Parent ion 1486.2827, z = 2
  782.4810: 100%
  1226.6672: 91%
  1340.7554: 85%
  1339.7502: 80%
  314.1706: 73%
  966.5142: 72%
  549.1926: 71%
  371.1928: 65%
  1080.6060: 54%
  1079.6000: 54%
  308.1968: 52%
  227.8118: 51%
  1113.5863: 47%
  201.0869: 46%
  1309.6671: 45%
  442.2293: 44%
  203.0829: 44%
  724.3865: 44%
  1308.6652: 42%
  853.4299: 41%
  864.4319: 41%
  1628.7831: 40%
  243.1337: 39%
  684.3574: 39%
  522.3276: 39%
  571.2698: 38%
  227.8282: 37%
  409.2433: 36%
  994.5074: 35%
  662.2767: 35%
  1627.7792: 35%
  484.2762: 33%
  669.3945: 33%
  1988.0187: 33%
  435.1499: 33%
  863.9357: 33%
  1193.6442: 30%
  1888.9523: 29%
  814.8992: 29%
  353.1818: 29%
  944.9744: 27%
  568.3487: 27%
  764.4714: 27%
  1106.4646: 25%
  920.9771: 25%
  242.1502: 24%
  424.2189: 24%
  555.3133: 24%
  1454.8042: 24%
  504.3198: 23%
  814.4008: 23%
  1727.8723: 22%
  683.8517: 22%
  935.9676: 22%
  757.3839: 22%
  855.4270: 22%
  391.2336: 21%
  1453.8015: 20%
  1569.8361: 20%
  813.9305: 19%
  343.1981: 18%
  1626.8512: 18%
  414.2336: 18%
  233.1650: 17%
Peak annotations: 233.1650 (a2); 242.1502 (internal AGL); 308.1968 (internal LPP); 314.1706 (internal IEA); 371.1928 (internal IEAG); 409.2433 (internal PPLT); 435.1499 (internal DGFD); 484.2762 (y5-18); 522.3276 (internal PPLTI); 568.3487 (b5); 669.3945 (b6); 764.4714 (b7-18); 782.4810 (b7); 1113.5863 (b10); 1226.6672 (b11); 1339.7502 (b12); 1340.7554 (b12 isotope); 1453.8015 (b13); 1454.8042 (b13 isotope); 1727.8723 (y17-18); 1988.0187 (y19)
ID: FLPPLTISDELLNDGFDVIEAGLAEILG (0.90)
Chemical formula: C137H215N29O44
Calculated mass: 2970.5478 Da
Mass error: +1.0 ppm
Bonds covered: 8 of 27
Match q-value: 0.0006
Order taken from the database: F1-L5, S8-D9, D14-G28

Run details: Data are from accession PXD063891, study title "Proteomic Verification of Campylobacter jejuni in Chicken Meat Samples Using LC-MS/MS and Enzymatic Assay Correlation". Digestion protease: trypsin. Instrument of acquisition: Orbitrap Exploris 240.